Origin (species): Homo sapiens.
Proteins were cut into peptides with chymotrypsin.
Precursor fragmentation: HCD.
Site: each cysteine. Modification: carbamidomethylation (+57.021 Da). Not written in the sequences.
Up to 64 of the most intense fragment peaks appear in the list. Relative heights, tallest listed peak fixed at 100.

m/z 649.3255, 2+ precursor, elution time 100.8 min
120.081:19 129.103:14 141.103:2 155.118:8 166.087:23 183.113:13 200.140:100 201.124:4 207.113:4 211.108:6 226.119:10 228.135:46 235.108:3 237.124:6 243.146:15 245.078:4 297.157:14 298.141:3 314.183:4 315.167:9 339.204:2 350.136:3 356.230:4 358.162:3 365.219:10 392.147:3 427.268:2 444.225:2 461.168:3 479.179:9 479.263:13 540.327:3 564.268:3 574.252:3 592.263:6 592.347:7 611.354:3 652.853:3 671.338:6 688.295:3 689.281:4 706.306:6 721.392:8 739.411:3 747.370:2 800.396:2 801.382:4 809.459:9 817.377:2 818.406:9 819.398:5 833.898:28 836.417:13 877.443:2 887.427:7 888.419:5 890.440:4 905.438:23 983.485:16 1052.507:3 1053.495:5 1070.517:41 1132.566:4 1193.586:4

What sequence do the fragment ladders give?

The uncharged mass of the precursor at m/z 649.3255 (2+) is 1296.636 Da.

y fragments, read from the C-terminus, starting with one water and one proton (19.018):
y1 166.087: +147.069 = F
y2 237.124: +71.037 = A
y3 365.219: +128.095 = K
y4 479.263: +114.044 = N
y5 592.347: +113.084 = L/I
y6 721.392: +129.045 = E
y7 836.417: +115.025 = D
y8 983.485: +147.068 = F
y9 1070.517: +87.032 = S
Going from the last y ion to the whole peptide (MH+): 227.13 = a gap that fits A + R, or L/I + N, or Q + V (order open)

We read the b series from the N-terminus, starting from a proton (1.007):
b2 228.135: +227.128 = a gap that fits A + R, or L/I + N, or Q + V (order open)
b3 315.167: +87.032 = S
b(n) 706.306: +391.139 = an unassigned stretch
b(n) 819.398: +113.092 = L/I
b(n) 1132.566: +313.168 = an unassigned stretch
From the last b ion to the whole peptide (MH+, less water): 147.07 = F

Result: [gap 227.128]SFDELNKAF, incomplete where a mass is shown. Each L may be isoleucine.

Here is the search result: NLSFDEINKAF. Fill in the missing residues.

Gap 227.128 -> NL (227.127)
Total: 1296.635 Da calculated, 1296.636 Da from the precursor.

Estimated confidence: 0.99
Identified fragments:
- imm. F, 120.08
- y1, 166.09
- int(LS-H2O), 183.11
- a2, 200.14
- int(LS), 201.12
- int(SF-CO), 207.11
- b2-NH3, 211.11
- b2, 228.14
- int(SF), 235.11
- y2, 237.12
- int(NK), 243.15
- int(DE), 245.08
- b3-H2O, 297.16
- b3-NH3, 298.14
- int(NKA), 314.18
- b3, 315.17
- int(SFD), 350.14
- int(INK), 356.23
- int(DEI), 358.16
- y3, 365.22
- int(FDE), 392.15
- int(INKA), 427.27
- b4-H2O, 444.23
- int(SFDE), 479.18
- y4, 479.26
- y5, 592.35
- b6-H2O, 688.30
- b6-NH3, 689.28
- b6, 706.31
- y6, 721.39
- b7-H2O, 801.38
- y7-H2O, 818.41
- b7, 819.40
- y7, 836.42
- y8, 983.49
- y9-H2O, 1052.51
- y9-NH3, 1053.50
- y9, 1070.52
- b10, 1132.57